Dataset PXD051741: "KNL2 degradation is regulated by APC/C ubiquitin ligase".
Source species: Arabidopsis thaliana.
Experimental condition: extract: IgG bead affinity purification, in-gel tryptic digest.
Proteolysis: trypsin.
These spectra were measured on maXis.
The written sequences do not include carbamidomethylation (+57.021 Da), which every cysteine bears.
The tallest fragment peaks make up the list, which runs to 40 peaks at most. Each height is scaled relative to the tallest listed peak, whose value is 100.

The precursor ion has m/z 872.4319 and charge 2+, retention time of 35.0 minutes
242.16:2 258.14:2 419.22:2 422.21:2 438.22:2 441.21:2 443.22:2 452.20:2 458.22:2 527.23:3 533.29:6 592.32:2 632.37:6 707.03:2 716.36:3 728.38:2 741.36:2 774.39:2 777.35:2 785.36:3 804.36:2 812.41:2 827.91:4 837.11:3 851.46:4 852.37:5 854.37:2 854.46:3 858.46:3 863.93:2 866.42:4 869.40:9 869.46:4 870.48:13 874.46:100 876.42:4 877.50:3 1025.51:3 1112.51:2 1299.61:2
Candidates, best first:
1) AEIENSSHMLVSGIEK (weak)
Ion assignments: y2-H2O at 258.14, b4 at 443.22, y5 at 533.29, y6 at 632.37, y15-H2O²⁺ at 827.91, y8-H2O at 858.46, parent-NH3²⁺ at 863.93, b10 at 1112.51